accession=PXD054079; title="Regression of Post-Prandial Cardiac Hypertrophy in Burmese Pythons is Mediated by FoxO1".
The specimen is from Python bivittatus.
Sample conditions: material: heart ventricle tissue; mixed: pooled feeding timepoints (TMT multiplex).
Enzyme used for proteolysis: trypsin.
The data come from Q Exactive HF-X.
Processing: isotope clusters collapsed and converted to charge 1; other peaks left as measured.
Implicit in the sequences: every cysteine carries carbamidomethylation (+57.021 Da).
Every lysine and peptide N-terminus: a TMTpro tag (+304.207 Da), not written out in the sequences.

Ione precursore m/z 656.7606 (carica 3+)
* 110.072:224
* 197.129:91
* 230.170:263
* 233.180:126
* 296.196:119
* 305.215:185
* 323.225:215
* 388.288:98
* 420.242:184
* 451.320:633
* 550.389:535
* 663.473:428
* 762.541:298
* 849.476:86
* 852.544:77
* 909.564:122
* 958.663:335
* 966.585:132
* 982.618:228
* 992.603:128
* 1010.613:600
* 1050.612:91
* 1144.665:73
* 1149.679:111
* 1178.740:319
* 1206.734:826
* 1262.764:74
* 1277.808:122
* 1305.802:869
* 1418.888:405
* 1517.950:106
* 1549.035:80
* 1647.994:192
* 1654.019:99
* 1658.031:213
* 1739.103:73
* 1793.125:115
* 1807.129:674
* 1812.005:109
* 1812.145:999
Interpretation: DKGTPVVIVK (confidence 99%)
Theoretical neutral mass: 1967.2601 Da
Intensity explained: 63%
Bonds covered: 8 of 9
Protein match: Scinderin (SCIN, A0A9F2R1B7)
Location: 687-696
Order not shown by the fragments: P5-V6
Interpreted peaks:
b7: 1305.802
b6: 1206.734
y1: 451.320
b4: 1010.613
y2: 550.389
y3: 663.473
b8: 1418.888
y6: 958.663
a6: 1178.740
y4: 762.541
a4: 982.618
whole tag: 305.215
b1: 420.242
b4-H2O: 992.603
b3: 909.564
a7: 1277.808
int. PVV: 296.196
b9: 1517.950
int. PV: 197.129
y9: 1549.035
b2: 852.544